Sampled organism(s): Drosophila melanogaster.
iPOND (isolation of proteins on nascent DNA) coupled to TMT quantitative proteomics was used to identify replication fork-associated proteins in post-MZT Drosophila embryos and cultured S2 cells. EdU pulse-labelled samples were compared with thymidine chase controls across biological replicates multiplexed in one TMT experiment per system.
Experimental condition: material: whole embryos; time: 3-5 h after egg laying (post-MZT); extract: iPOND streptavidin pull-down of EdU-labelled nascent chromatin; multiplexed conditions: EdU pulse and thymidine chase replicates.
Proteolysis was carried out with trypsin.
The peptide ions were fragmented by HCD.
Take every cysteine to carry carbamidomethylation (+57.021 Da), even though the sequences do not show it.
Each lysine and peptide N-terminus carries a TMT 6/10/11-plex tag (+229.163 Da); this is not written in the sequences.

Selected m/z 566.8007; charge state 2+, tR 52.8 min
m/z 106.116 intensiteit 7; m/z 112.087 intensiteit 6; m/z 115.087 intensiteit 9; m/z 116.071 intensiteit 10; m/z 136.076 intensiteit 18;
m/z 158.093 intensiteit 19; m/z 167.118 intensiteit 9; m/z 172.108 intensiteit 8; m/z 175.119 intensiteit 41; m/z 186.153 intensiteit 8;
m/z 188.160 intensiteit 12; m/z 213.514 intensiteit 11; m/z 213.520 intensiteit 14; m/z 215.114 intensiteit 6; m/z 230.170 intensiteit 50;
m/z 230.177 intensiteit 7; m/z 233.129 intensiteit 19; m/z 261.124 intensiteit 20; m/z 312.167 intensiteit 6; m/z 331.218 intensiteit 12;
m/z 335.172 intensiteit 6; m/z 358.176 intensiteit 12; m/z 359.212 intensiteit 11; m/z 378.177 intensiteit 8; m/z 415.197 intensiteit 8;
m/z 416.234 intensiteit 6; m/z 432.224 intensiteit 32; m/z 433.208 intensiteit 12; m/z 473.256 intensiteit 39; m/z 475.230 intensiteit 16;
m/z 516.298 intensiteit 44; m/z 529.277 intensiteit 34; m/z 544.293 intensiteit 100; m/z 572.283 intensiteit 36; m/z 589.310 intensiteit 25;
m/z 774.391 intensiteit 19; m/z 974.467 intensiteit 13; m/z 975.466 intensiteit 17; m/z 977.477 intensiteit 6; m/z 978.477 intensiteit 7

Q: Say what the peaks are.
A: imm. R-NH3 112.087, imm. Y 136.076, y1-NH3+ 158.093, y1+ 175.119, y2-NH3+ 215.114, whole tag 230.170, internal-PY-CO 233.129, internal-PY 261.124, a1+ 331.218, internal-PPY 358.176, b1+ 359.212, y3-NH3+ 378.177, internal-PPYG 415.197, b2+ 416.234, b3+ 473.256, y4-NH3+ 475.230, a4+ 516.298, b4+ 544.293, y5-NH3+ 572.283, y5+ 589.310, y8+ 774.391

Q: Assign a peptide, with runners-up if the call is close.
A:
#1 EGGAPPYGR: confident, 99%